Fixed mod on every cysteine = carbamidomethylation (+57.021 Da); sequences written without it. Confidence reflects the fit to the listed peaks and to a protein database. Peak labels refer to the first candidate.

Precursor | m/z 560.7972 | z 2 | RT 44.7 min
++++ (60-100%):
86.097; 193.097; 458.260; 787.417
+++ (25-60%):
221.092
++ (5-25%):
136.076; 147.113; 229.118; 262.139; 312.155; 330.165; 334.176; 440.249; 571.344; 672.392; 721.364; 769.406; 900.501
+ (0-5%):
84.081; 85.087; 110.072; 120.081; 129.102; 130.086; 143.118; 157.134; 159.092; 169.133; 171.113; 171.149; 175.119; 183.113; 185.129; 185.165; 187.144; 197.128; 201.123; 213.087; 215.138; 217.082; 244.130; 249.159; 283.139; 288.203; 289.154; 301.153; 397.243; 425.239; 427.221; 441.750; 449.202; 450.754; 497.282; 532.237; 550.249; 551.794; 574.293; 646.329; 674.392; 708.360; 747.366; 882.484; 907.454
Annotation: 147.113 y1, 262.139 y2, 458.260 y4, 571.344 y5, 672.392 y6, 787.417 y7, 900.501 y8, 450.754 y8^2+, 221.092 b2, 334.176 b3, 449.202 b4, 550.249 b5, 129.102 y1-H2O, 130.086 y1-NH3, 244.130 y2-H2O, 440.249 y4-H2O, 769.406 y7-H2O, 882.484 y8-H2O, 441.750 y8-H2O^2+, 532.237 b5-H2O, 193.097 a2, 551.794 prec-H2O^2+, 169.133 internal-PV-CO, 187.144 internal-TI-CO, 197.128 internal-PV, 201.123 internal-ID-CO, 215.138 internal-TI, 217.082 internal-DT, 229.118 internal-ID, 312.155 internal-PVD, 330.165 internal-IDT, 425.239 internal-IPVD, 84.081 imm. K-NH3, 86.097 imm. L/I, 136.076 imm. Y
Interpretation: GYIDTIPVDK
Posterior probability: 99%
Not ruled out: n/a
Mods: none; Molecular formula: C51H81N11O17; Theoretical neutral mass: 1119.5812 Da; Mass error: -1.2 ppm; Intensity explained: 90%; From protein: ATP synthase subunit alpha (atpA, P27179); Taxon: Synechocystis sp.; Observed mass: 1119.580 Da; Termini: one end was not made by the enzyme; Stretches of unproven order: G1-Y2, P7-V8

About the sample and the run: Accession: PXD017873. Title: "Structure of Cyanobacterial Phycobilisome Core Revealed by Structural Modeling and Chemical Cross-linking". Source species: Synechocystis sp. PCC 6803 substr. GT-S. Conditions of this sample: treatment: BS3 chemical cross-linking. Proteins were subjected to digestion with trypsin. Tandem mass spectra were obtained on Q Exactive HF.